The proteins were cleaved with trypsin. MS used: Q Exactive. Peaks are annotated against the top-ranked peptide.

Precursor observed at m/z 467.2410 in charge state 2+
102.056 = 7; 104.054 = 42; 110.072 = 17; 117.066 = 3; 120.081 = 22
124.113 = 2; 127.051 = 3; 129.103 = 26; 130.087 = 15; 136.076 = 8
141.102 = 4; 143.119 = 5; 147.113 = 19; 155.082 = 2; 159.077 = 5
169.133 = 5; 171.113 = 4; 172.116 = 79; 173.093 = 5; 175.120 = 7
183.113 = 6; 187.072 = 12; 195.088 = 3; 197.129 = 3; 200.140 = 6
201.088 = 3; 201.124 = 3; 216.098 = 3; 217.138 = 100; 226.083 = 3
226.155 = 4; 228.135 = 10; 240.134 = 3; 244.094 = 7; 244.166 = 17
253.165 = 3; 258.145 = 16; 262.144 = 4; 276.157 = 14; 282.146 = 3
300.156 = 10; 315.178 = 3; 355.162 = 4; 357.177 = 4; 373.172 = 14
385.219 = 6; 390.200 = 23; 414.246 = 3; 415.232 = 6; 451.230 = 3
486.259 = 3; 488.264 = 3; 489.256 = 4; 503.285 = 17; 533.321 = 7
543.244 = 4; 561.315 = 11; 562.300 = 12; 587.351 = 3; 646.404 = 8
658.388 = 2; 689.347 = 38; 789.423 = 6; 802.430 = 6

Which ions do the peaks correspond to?
mz,ion
147.11,y1
276.16,y2
390.20,y3
503.29,y4
689.35,y6
802.43,y7
129.10,y1-H2O
130.09,y1-NH3
258.15,y2-H2O
373.17,y3-NH3
486.26,y4-NH3
217.14,a2
143.12,internal IG-CO
159.08,internal GE-CO
171.11,internal IG
187.07,internal GE
200.14,internal LN-CO
216.10,internal NE-CO
226.08,internal NE-H2O
228.14,internal LN
244.09,internal NE
282.15,internal IGE-H2O
300.16,internal IGE
357.18,internal ELN
102.06,Imm-E
104.05,Imm-M

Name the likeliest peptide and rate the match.
MIGELNEK
Conf.: 0.99
Not ruled out: none